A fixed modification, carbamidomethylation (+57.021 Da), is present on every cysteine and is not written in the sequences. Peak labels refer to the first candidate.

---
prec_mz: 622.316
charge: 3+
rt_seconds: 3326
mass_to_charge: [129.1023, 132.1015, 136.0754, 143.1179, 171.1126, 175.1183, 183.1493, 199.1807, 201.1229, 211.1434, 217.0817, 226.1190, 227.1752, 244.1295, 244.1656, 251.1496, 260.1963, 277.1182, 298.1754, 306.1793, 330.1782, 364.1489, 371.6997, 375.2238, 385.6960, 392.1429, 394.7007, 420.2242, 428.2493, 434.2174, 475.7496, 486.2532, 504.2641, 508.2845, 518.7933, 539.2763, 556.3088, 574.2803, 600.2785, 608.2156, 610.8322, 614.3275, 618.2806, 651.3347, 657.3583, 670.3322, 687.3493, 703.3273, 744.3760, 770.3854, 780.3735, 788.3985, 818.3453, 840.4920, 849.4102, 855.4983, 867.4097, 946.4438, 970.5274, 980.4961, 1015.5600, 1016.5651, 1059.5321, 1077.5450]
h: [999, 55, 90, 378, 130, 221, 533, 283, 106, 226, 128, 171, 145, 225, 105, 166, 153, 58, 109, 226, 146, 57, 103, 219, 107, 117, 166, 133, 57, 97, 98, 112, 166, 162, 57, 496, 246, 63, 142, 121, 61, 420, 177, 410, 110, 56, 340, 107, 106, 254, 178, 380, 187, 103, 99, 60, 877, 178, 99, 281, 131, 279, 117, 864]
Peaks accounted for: 132.1015 y1 +L, 260.1963 y2 +K, 375.2238 y3 +D, 504.2641 y4 +E, 651.3347 y5 +F, 780.3735 y6 +E, 867.4097 y7 +S, 980.4961 y8 +L, 1077.5450 y9 +P, 539.2763 y9++, 171.1126 b2 +GL, 428.2493 b4 +KE, 556.3088 b5 +Q, 687.3493 b6 +M, 788.3985 b7 +T, 394.7007 b7++, 486.2532 y4-H2O, 1059.5321 y9-H2O, 770.3854 b7-H2O, 385.6960 b7-H2O++, 143.1179 a2, 183.1493 internal-PL-CO, 201.1229 internal-LS, 211.1434 internal-PL, 217.0817 internal-SE, 244.1295 internal-DK, 277.1182 internal-EF, 298.1754 internal-PLS, 364.1489 internal-SEF, 392.1429 internal-FED, 703.3273 internal-PLSEFE
Proposed peptide: GLKEQMTPLSEFEDKL [very strong, 99%]
Chemical formula: C82H133N19O28S
Calculated mass: 1863.9288 Da
Backbone bonds with an ion: 13 of 15
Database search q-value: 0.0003
Precursor neutral mass: 1863.926 Da
Order not shown by the fragments: G1-L2, K3-E4

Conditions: Protease: trypsin. Spectra from Q Exactive HF.